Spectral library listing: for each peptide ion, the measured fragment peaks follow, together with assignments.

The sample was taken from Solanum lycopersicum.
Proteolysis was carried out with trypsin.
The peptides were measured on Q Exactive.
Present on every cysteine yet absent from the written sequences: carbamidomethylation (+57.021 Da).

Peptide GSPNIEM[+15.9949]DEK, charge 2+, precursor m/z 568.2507
110.07 / 0.217
117.07 / 0.093 "a2"
129.10 / 0.451 "y1-H2O"
130.09 / 0.113 "y1-NH3"
145.06 / 0.101 "b2"
147.11 / 0.274 "y1"
167.08 / 0.208
175.12 / 0.074
184.11 / 0.104 "internal PN-CO"
196.11 / 0.066
212.10 / 1.000 "internal PN"
240.13 / 0.088
258.15 / 0.377 "y2-H2O"
276.16 / 0.525 "y2"
280.17 / 0.089
325.19 / 0.321 "internal PNI"
391.18 / 0.100 "y3"
423.70 / 0.066
455.71 / 0.076
464.23 / 0.329 "y8-CH4SO++"
487.71 / 0.189 "y8-NH3++"
496.22 / 0.863 "y8++"
538.22 / 0.203 "y4"
561.61 / 0.084
585.25 / 0.089
589.30 / 0.078
592.27 / 0.076
603.26 / 0.233 "y5-CH4SO"
630.29 / 0.117
649.25 / 0.082 "y5-H2O"
667.26 / 0.685 "y5"
701.32 / 0.252
709.33 / 0.184
716.34 / 0.236 "y6-CH4SO"
765.32 / 0.094
780.34 / 0.537 "y6"
830.40 / 0.423
894.39 / 0.716 "y7"
927.45 / 0.189 "y8-CH4SO"
991.44 / 0.115 "y8"
Conf.: firm, 99%

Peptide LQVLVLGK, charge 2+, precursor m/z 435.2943
120.08 / 0.084
129.10 / 0.315 "y1-H2O"
130.09 / 0.120 "y1-NH3"
131.12 / 0.889
147.11 / 0.281 "y1"
175.12 / 0.071
183.11 / 0.062
185.16 / 0.326 "internal VL-CO"
186.12 / 0.155 "y2-H2O"
197.13 / 0.056
200.14 / 0.083 "internal QV-CO"
204.13 / 0.782 "y2"
208.10 / 0.212
213.16 / 0.760 "internal VL"
214.16 / 0.065 "a2"
225.12 / 0.301 "b2-NH3"
228.13 / 0.097 "internal QV"
242.15 / 0.715 "b2"
267.21 / 0.060
270.18 / 0.071 "internal VLG"
312.23 / 0.518 "internal VLV"
317.22 / 1.000 "y3"
323.21 / 0.048 "b3-H2O"
324.19 / 0.153 "b3-NH3"
326.24 / 0.062 "internal LVL"
328.19 / 0.057
341.22 / 0.208 "b3"
369.75 / 0.174
383.27 / 0.055 "internal LVLG"
395.27 / 0.107
416.29 / 0.433 "y4"
422.28 / 0.052
423.26 / 0.166
440.29 / 0.060 "internal QVLV"
529.37 / 0.338 "y5"
628.44 / 0.616 "y6"
658.41 / 0.053
738.49 / 0.051
739.47 / 0.263 "y7-NH3"
756.50 / 0.125 "y7"
Conf.: firm, 99%

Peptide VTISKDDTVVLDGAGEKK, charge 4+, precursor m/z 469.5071
120.08 / 0.317
128.11 / 0.250
129.10 / 1.000 "y1-H2O"
130.09 / 0.137 "y1-NH3"
133.04 / 0.143
136.08 / 0.754
147.11 / 0.172 "y1"
166.05 / 0.298
173.13 / 0.458 "a2"
175.12 / 0.155
187.07 / 0.130
187.14 / 0.310
201.12 / 0.399 "b2"
204.13 / 0.181
216.13 / 0.140
234.14 / 0.168
247.11 / 0.146
275.21 / 0.194 "y2"
325.19 / 0.148
343.21 / 0.171
461.23 / 0.190
461.28 / 0.193
471.23 / 0.542
485.24 / 0.200
513.32 / 0.274
549.27 / 0.205
556.28 / 0.336
589.33 / 0.477 "y6"
634.29 / 0.499
646.30 / 0.219
673.34 / 0.464
704.36 / 0.679 "y7"
719.35 / 0.161
733.36 / 0.173
759.39 / 0.185 "b7"
761.37 / 0.149
817.44 / 0.532 "y8"
842.43 / 0.150 "b8-H2O"
860.44 / 0.230 "b8"
916.51 / 0.247 "y9"
Conf.: firm, 99%

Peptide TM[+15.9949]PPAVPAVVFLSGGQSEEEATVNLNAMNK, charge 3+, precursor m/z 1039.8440
120.08 / 0.501 "imm(F)"
129.10 / 0.136 "y1-H2O"
151.06 / 0.138
214.05 / 0.380
249.09 / 0.432 "b2"
261.16 / 0.441 "y2"
266.15 / 0.333 "internal PPA"
268.17 / 0.125 "internal PAV"
337.22 / 0.246
365.22 / 0.956 "internal PPAV"
392.20 / 0.371 "y3"
440.73 / 0.566
463.23 / 0.399 "y4"
490.27 / 0.563
514.31 / 0.124 "internal PAVVF"
533.31 / 0.139 "internal PPAVPA"
549.31 / 0.152 "b6-CH4SO"
577.28 / 0.564 "y5"
595.29 / 0.143 "b6-H2O"
613.30 / 0.855 "b6"
632.38 / 0.302
690.36 / 0.313 "y6"
731.45 / 0.458
781.39 / 0.120 "b8"
787.38 / 0.138 "y7-NH3"
804.40 / 1.000 "y7"
878.51 / 0.402
880.46 / 0.396 "b9"
903.47 / 0.312 "y8"
940.49 / 0.312
979.53 / 0.356 "b10"
1004.52 / 0.608 "y9"
1075.56 / 0.348 "y10"
1076.55 / 0.126
1204.60 / 0.386 "y11"
1333.63 / 0.336 "y12"
1435.22 / 0.116 "y28++"
1462.68 / 0.151 "y13"
1465.75 / 0.115
1549.72 / 0.352 "y14"
Conf.: firm, 99%